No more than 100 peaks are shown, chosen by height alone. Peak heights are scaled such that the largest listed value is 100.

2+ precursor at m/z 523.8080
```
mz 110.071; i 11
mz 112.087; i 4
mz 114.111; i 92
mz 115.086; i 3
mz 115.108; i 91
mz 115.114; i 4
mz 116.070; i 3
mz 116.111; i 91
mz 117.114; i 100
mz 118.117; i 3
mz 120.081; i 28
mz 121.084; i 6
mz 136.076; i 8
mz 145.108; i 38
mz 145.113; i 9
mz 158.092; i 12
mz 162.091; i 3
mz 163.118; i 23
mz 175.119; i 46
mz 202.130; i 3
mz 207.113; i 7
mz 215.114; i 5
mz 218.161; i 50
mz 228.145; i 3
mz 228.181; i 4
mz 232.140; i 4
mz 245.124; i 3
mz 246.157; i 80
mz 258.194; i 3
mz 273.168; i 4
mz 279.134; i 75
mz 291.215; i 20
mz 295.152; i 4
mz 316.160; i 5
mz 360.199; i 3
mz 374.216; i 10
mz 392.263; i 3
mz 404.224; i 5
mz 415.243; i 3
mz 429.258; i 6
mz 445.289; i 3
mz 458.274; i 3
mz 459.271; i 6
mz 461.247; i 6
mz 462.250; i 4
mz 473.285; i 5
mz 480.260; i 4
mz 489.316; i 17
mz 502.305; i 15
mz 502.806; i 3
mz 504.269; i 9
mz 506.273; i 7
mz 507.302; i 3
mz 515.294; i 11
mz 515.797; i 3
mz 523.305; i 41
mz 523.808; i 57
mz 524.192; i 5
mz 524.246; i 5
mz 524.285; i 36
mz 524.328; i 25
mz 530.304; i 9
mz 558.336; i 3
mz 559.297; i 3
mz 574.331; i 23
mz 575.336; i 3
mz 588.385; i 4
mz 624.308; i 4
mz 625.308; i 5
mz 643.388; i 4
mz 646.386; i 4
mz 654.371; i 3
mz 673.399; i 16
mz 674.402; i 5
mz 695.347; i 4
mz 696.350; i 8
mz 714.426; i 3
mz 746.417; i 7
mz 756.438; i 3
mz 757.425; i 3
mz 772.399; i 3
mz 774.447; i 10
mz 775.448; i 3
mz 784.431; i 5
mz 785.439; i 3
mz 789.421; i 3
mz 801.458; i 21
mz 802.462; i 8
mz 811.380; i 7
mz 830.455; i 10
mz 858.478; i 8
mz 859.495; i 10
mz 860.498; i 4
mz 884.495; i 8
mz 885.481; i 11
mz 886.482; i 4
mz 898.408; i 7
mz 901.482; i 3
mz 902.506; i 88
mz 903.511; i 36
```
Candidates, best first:
#1 [iTRAQ4plex]-TQVGLATGR (0.99)
PTMs: an iTRAQ 4-plex tag on the N-terminus | Elemental formula: C41[13C]3H79N14[15N]O14 | Calculated monoisotopic mass: 1045.6002 Da | Error: +1.2 ppm | Share of listed intensity explained: 54% | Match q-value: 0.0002 | Taxon: Mus musculus | Observed mass: 1045.601 Da | Stretches of unproven order: none
Matched peaks: 112.087 imm(R-NH3); 114.111 reporter; 115.108 reporter; 115.114 reporter; 116.111 reporter; 117.114 reporter; 118.117 reporter iso1; 145.108 whole tag; 158.092 y1-NH3; 175.119 y1; 215.114 y2-NH3; 218.161 a1; 232.140 y2; 246.157 b1; 316.160 y3-NH3; 374.216 b2; 404.224 y4; 445.289 a3; 473.285 b3; 515.294 precursor-NH3^2; 515.797 precursor-NH3^2 iso1; 523.808 precursor^2; 530.304 b4; 574.331 y6; 575.336 y6 iso1; 643.388 b5; 673.399 y7; 674.402 y7 iso1; 714.426 b6; 784.431 y8-NH3; 785.439 y8-NH3 iso1; 801.458 y8; 802.462 y8 iso1

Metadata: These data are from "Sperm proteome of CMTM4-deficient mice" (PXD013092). Sample from Mus musculus. Sample conditions: material: sperm; itraq mix: Cmtm4 knockout and wild type. Enzyme used for proteolysis: trypsin. Instrument of acquisition: Q Exactive.